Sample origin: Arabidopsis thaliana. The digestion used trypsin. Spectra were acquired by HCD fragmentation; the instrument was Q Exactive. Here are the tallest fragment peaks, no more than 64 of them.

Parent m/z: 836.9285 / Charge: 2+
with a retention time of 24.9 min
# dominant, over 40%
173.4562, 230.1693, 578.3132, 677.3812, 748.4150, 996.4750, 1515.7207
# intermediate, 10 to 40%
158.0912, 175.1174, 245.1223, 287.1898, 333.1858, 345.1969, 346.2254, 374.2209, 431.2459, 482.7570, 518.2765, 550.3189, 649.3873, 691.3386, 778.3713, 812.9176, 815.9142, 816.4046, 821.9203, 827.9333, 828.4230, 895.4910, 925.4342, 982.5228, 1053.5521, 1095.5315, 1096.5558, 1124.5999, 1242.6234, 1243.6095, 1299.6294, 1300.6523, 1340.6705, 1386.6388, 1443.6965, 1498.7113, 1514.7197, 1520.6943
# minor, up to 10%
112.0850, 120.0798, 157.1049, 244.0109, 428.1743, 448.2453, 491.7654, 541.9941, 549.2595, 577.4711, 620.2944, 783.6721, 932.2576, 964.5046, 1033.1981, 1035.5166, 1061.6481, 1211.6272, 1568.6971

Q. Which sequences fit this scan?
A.
1. [+229.1629]-GSGFVAFSAASEASR, 99%

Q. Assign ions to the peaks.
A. {"175.1174": "y1+", "333.1858": "y3+", "549.2595": "y5+", "620.2944": "y6+", "691.3386": "y7+", "778.3713": "y8+", "925.4342": "y9+", "996.4750": "y10+", "1095.5315": "y11+", "1242.6234": "y12+", "1299.6294": "y13+", "1386.6388": "y14+", "287.1898": "b1+", "374.2209": "b2+", "431.2459": "b3+", "578.3132": "b4+", "677.3812": "b5+", "748.4150": "b6+", "895.4910": "b7+", "982.5228": "b8+", "1053.5521": "b9+", "1124.5999": "b10+", "1211.6272": "b11+", "1340.6705": "b12+", "1498.7113": "b14+", "158.0912": "y1-NH3+", "245.1223": "y2-NH3+", "964.5046": "b8-H2O+", "346.2254": "a2+", "550.3189": "a4+", "649.3873": "a5+", "827.9333": "parent-H2O++", "828.4230": "parent-NH3++", "112.0850": "R-NH3 immonium", "120.0798": "F immonium", "230.1693": "whole tag"}